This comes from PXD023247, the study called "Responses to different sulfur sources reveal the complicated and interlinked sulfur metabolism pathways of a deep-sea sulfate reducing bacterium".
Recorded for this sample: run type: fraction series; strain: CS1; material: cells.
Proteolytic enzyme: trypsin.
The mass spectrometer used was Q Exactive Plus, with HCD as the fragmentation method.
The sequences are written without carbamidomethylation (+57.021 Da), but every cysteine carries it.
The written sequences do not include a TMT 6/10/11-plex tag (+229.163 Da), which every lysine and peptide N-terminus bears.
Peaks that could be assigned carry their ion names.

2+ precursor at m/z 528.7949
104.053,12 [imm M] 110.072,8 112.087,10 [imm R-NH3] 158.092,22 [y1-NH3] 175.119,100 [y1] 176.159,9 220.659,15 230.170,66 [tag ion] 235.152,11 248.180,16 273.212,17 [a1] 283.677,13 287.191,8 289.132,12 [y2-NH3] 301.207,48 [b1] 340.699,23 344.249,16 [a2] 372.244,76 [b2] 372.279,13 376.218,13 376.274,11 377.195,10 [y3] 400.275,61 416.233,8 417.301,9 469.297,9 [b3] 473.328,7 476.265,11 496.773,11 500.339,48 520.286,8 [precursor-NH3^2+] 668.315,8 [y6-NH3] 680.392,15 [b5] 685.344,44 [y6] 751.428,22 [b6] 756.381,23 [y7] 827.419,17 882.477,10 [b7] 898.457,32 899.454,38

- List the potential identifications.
  AAPPNAMR
Confidence: 99%
Other contenders: nothing close